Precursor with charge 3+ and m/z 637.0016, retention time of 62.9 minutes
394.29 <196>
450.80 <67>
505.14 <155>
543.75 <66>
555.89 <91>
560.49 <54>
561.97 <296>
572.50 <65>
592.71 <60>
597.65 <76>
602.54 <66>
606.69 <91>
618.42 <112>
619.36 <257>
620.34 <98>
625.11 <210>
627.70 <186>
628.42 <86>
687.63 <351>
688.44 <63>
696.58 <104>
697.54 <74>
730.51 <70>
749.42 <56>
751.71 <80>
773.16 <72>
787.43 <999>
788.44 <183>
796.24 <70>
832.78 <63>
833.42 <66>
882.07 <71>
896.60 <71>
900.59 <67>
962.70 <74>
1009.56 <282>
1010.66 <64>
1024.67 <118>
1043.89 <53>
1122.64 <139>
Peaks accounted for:
ion	m/z
y7	787.43
y7++	394.29
y8 +L	900.59
y8++	450.80
b10	896.60
b11 +L	1009.56
b11++	505.14
b12 +L	1122.64
b12++	561.97
y7 isotope	788.44
b11 isotope	1010.66
Putative IDs:
  AGVDPNATLGLLPDAEIDK [fairly high, 90%]
Modified residues: none | Formula: C83H137N21O30 | Precursor error: -0.6 ppm | Share of listed intensity explained: 46% | Bond coverage: 3 of 18 | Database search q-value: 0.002 | Measured neutral mass: 1907.983 Da

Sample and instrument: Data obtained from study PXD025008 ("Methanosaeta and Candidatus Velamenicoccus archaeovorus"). The sample: run type: fraction series; organism: Methanosaeta and Candidatus Velamenicoccus archaeovorus (enrichment culture); material: cells; medium: methanogenic medium with limonene as carbon source; fraction: gel slice 10. Enzyme: trypsin. Acquisition details: instrument LTQ Orbitrap Velos, fragmentation CID. Fragment m/z values are accurate only to about 0.5.